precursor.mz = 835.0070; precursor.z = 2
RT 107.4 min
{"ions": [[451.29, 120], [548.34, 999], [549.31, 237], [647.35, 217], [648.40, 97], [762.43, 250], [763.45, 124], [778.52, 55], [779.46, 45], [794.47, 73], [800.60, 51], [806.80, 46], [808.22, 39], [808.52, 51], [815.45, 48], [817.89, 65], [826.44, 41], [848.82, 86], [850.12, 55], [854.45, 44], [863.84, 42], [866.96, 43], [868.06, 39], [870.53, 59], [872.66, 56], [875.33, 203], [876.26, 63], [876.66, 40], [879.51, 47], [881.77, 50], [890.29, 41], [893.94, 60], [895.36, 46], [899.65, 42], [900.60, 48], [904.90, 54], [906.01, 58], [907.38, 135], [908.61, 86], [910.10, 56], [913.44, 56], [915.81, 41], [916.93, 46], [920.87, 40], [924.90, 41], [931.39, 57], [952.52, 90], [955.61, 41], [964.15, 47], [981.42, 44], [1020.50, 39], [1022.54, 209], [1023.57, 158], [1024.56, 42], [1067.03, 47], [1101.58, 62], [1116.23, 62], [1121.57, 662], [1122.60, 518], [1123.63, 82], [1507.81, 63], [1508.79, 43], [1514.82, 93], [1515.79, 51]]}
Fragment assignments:
- 451.29: y1
- 548.34: y2
- 794.47: y4
- 907.38: y5
- 762.43: b4
- 875.33: b5
- 647.35: b3 or y3
- 1022.54: y6 or b6
- 1121.57: y7 or b7
- 549.31: y2 M+1
- 763.45: b4 M+1
- 876.26: b5 M+1
Peptide: [TMTpro]-GWVDLFVPK[TMTpro]
Confidence: confident, 99%
Close rivals: -
PTMs: a TMTpro tag on the N-terminus and a TMTpro tag on K9
Error: +5.9 ppm
Cleavages seen: 4 of 8
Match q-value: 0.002
Order taken from the database: G1-D4, F6-V7

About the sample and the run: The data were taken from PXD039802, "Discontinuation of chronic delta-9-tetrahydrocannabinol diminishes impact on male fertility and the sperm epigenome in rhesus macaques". Organism: Macaca mulatta. Recorded for this sample: run type: fraction series; material: seminal fluid; mixed conditions: pre-THC, moderate THC, heavy THC and post-discontinuation samples plus pooled reference. Cleavage enzyme: trypsin. Measured on Orbitrap Fusion. Fragment tolerance: 0.5 m/z.